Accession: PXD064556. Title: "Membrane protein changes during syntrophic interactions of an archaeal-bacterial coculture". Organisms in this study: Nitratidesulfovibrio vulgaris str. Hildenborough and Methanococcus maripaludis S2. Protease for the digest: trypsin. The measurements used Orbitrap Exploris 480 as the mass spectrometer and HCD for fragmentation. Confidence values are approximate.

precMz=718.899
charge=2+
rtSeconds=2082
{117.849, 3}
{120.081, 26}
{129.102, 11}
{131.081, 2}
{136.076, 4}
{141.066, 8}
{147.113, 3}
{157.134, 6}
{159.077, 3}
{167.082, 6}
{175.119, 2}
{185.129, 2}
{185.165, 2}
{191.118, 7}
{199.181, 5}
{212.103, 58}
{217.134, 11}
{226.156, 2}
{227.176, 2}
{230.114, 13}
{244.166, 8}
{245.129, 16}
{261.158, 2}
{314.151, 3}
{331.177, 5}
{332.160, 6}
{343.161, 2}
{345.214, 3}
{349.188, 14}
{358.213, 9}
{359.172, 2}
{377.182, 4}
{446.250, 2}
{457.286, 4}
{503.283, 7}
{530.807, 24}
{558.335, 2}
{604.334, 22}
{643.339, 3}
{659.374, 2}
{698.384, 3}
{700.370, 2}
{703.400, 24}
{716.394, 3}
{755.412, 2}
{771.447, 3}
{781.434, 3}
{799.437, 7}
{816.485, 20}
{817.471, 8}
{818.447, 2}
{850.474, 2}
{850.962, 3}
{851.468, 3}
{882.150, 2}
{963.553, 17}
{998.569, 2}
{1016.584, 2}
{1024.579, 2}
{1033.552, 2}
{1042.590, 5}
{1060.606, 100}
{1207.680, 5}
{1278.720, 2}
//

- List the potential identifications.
  GTAFPFIVTGTTPK (confidence 99%)

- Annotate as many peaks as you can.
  {"120.081": "F immonium", "129.102": "y1-H2O", "131.081": "a2", "141.066": "b2-H2O", "147.113": "y1", "159.077": "b2", "212.103": "b3-H2O", "217.134": "int. FP-CO", "226.156": "y2-H2O", "230.114": "b3", "244.166": "y2", "245.129": "int. FP", "261.158": "int. FI", "345.214": "y3", "349.188": "a4", "358.213": "int. PFI", "359.172": "b4-H2O", "377.182": "b4", "503.283": "y5", "530.807": "y10^2", "604.334": "y6", "703.400": "y7", "816.485": "y8", "963.553": "y9", "1042.590": "y10-H2O", "1060.606": "y10", "1207.680": "y11", "1278.720": "y12"}

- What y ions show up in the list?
  y1, y2, y3, y5, y6, y7, y8, y9, y10, y11 and y12.

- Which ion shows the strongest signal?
  It is y10 at m/z 1060.606: the last 10 residues (PFIVTGTTPK), charge 1+.

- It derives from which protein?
  CDC48 cell division cycle protein family member (MMP0176, Q6M0U2, Methanococcus maripaludis), residues 132 to 145.

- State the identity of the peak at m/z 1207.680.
  m/z 1207.680 corresponds to y11, i.e. the last 11 residues (FPFIVTGTTPK), charge 1+.